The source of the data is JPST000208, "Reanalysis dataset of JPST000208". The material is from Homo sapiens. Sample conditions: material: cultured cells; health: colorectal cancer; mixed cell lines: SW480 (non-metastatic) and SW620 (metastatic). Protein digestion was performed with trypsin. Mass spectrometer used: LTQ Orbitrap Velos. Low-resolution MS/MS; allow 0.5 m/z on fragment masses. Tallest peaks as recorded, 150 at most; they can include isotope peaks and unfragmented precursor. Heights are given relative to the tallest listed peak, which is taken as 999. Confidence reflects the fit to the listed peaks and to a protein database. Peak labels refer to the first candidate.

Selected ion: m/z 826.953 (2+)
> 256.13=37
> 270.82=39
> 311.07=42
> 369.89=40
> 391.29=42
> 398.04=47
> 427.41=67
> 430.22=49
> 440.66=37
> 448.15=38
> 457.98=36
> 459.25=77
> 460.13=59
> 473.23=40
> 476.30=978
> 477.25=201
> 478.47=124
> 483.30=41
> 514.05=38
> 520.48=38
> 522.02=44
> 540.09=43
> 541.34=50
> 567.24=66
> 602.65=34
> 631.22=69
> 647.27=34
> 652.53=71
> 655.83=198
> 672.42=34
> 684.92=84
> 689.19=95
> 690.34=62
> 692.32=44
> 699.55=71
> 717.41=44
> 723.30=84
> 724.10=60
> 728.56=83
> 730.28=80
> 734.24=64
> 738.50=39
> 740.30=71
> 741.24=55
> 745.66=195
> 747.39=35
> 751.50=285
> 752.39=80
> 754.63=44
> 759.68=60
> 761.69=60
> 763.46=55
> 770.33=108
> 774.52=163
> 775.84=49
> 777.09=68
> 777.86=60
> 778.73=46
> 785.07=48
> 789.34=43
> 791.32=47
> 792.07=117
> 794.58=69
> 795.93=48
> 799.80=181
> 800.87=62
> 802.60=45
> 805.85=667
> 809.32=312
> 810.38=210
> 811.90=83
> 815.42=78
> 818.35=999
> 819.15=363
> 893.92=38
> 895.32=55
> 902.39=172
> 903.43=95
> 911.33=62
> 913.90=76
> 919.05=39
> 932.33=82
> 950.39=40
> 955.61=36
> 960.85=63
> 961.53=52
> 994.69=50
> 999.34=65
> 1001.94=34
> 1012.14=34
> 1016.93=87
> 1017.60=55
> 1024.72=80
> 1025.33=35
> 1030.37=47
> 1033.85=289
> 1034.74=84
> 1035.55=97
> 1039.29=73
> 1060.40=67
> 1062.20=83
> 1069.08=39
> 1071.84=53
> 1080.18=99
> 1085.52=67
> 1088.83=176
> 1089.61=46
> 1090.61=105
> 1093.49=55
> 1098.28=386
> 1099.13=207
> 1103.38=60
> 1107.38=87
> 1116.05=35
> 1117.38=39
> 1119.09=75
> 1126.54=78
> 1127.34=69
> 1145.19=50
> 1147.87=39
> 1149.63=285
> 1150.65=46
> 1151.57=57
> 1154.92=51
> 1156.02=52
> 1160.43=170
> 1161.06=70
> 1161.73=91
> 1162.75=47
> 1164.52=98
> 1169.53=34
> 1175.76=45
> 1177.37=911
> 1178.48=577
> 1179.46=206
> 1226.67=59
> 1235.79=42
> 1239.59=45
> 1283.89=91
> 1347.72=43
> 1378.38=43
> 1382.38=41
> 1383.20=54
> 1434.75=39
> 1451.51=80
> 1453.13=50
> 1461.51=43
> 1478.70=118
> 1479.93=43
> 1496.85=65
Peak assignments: 476.30 y4 | 692.32 y6 +SE | 902.39 y8 +PL | 1226.67 y11 +PQV | 1283.89 y12 +G | 751.50 b7 | 961.53 b9 +PL | 1177.37 b11 +SE | 1478.70 b14 +PGF | 459.25 y4-NH3 | 1149.63 a11 | 818.35 p-H2O 2+ | 477.25 y4 M+1 | 752.39 b7 M+1 | 903.43 y8 M+1 | 1178.48 b11 M+1
Call: NRVGPQVPLSEPGFR [firm, 99%]
Intensity explained: 32% | Cleavages seen: 6 of 14 | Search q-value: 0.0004 | Protein match: Epidermal growth factor receptor kinase substrate 8-like protein 2 (EPS8L2, Q9H6S3) | Measured neutral mass: 1651.891 Da | Stretches of unproven order: N1-V3, P5-V7, P8-L9, S10-E11, P12-F14